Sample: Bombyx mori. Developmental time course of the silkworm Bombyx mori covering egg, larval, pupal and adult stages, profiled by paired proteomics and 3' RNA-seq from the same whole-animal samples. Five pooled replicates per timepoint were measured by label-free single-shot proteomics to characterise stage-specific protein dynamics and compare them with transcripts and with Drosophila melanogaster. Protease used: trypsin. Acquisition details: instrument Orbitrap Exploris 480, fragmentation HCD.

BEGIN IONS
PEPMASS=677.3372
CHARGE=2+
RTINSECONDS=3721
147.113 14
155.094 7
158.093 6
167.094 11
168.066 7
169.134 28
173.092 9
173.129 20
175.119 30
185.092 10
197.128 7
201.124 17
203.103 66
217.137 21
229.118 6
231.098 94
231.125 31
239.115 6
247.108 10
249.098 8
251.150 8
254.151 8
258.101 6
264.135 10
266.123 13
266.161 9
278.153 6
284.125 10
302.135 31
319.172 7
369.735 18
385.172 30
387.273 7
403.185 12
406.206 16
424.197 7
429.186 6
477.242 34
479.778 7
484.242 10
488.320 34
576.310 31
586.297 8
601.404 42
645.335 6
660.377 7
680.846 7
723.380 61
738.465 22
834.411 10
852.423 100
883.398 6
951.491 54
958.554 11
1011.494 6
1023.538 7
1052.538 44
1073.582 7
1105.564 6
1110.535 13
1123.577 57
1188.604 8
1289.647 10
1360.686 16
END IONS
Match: TEATVEFVASGSR
ID confidence: confident
PTMs: none; Elemental formula: C57H92N16O22; Precursor error: +1.9 ppm; Share of listed intensity explained: 62%; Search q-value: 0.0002; Protein match: Staphylococcal nuclease domain-containing protein 1 (Tudor-SN, D9N4J4); Residues whose order the peaks leave open: T1-E2, G11-S12
Peak annotations: 175.119 -> y1 | 319.172 -> y3 | 406.206 -> y4 | 477.242 -> y5 | 576.310 -> y6 | 723.380 -> y7 | 852.423 -> y8 | 951.491 -> y9 | 1052.538 -> y10 | 1123.577 -> y11 | 231.098 -> b2 | 302.135 -> b3 | 403.185 -> b4 | 158.093 -> y1-NH3 | 834.411 -> y8-H2O | 1105.564 -> y11-H2O | 284.125 -> b3-H2O | 385.172 -> b4-H2O | 484.242 -> b5-H2O | 203.103 -> a2 | 173.092 -> int. AT | 173.129 -> int. TV-CO | 201.124 -> int. TV | 229.118 -> int. VE
Probably co-isolated: KHQYPVEEHTVATDDGYHLTVLR (4+, m/z 677.84): 266.161 -> b2 | 387.273 -> y3 | 488.320 -> y4 | 601.404 -> y5 | 738.465 -> y6 | 958.554 -> y8 | 1011.494 -> b8 | 1073.582 -> y9 | 1188.604 -> y10 | 1289.647 -> y11 | 1360.686 -> y12